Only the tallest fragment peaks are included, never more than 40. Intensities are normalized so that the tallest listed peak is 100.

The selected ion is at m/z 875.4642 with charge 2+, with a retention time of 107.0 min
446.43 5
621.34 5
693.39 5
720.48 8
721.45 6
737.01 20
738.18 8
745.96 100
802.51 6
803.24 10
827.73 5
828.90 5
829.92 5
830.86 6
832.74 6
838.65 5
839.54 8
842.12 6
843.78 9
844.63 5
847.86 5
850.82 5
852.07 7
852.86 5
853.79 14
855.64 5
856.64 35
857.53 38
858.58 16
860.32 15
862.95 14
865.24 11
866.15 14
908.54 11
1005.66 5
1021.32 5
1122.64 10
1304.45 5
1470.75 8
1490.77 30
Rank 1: C(cam)VPGTLTIYDIAGLTR (0.90)
Monoisotopic mass: 1748.9131 Da
Precursor mass error: +0.4 ppm
Backbone bonds with an ion: 5 of 15
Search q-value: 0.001
Species: Saccharomyces cerevisiae
Measured neutral mass: 1748.914 Da
Stretches of unproven order: C1-V2, P3-L6, T7-I8, D10-A12, G13-R16
Annotated peaks: y14-18^2 (737.01), y14^2 (745.96), parent-18^2 (866.15), y8 (908.54), b9 (1005.66), y10 (1122.64), b12 (1304.45), y14 (1490.77)

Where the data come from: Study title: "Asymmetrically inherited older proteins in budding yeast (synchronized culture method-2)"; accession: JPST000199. The biological material was derived from Saccharomyces cerevisiae. Experimental condition: run type: fraction series; material: mother cells; time: one synchronized cell cycle from virgin G1 cells; fraction: 8. Protease used: trypsin. For these measurements the instrument was LTQ Orbitrap. MS2 resolution: low (0.5 m/z tolerance).